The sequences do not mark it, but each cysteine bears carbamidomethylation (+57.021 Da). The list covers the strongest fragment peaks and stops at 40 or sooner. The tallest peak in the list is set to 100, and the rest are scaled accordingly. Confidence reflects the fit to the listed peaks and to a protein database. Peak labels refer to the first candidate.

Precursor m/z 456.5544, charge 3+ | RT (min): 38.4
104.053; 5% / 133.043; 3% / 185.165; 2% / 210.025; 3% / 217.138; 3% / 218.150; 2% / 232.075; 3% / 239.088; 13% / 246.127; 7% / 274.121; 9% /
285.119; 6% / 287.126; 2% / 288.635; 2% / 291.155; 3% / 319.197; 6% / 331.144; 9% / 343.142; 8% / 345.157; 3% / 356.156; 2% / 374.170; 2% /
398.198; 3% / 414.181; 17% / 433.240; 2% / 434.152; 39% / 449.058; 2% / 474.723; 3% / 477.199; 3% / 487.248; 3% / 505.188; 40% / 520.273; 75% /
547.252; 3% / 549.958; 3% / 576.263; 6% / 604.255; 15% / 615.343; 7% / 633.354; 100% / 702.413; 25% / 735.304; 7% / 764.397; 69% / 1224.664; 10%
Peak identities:
218.15	y2
319.20	y3
433.24	y4
520.27	y5
633.35	y6
764.40	y7
274.12	b2
434.15	b3
505.19	b4
604.26	b5
735.30	b6
615.34	y6-H2O
133.04	a1
246.13	a2
576.26	a5
232.08	int CA
331.14	int CAV
345.16	int LCA
104.05	Imm-M
Candidate: CLCAVMLSNTAK (prob. 99%)
Modifications: only the fixed ones
Molecular formula: C55H98N16O18S3
Calculated monoisotopic mass: 1366.6407 Da
Precursor mass error: +0.5 ppm
Matched intensity: 78%
Bonds covered: 9 of 11
Precursor neutral mass: 1366.641 Da

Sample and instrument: enzyme=trypsin. The mass spectrometer was Q Exactive.